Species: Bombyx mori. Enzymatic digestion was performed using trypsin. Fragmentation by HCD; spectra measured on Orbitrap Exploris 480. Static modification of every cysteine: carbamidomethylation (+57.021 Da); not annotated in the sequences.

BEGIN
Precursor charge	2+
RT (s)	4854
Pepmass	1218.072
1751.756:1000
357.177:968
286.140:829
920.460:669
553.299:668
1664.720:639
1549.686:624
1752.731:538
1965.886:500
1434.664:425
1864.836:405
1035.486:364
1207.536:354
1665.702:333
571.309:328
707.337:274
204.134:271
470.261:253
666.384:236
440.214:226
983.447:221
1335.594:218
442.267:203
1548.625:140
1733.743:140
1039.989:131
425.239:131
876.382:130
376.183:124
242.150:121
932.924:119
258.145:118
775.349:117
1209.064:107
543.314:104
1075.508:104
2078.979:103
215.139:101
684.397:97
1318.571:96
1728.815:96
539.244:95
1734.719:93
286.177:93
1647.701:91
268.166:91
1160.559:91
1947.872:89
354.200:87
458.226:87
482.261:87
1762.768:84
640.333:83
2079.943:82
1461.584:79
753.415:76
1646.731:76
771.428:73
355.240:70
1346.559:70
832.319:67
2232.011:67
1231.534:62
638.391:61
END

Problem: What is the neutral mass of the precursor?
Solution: M = (m/z − 1.00728) × 2 = 2434.129 Da.

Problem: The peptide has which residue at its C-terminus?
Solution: Lysine [K].

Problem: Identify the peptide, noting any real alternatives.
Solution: DGLALTLSN[Deamidated]DVQGDDGRPAYGDGK - 99%

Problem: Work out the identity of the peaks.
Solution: 1751.756 y17, 357.177 b4, 286.140 b3, 920.460 y9, 553.299 b6-18, 1664.720 y16, 1549.686 y15, 1965.886 y19, 1434.664 y14, 1864.836 y18, 1035.486 y10, 1207.536 y12, 571.309 b6, 707.337 y7, 204.134 y2, 470.261 b5, 666.384 b7-18, 983.447 y19(2+), 1335.594 y13, 442.267 a5, 1733.743 y17-18, 1039.989 y20(2+), 876.382 y17(2+), 376.183 y4, 242.150 internal GLA, 932.924 y18(2+), 258.145 a3, 775.349 y15(2+), 1209.064 p-18(2+), 543.314 a6, 1075.508 y21(2+), 2078.979 y20, 215.139 internal LT, 684.397 b7, 1318.571 y13-17, 1728.815 b17, 539.244 y5, 1734.719 y17-17, 286.177 internal ALT, 1647.701 y16-17, 268.166 internal ALT-18, 1160.559 y23(2+), 1947.872 y19-18, 753.415 b8-18, 771.428 b8, 2232.011 b22

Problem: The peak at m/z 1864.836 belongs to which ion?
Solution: m/z 1864.836 is y18: the last 18 residues (LSNDVQGDDGRPAYGDGK), charge 1+.

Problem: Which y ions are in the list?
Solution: y2, y4, y5, y7, y9, y10, y12, y13, y14, y15, y16, y17, y18, y19, y20, y21 and y23.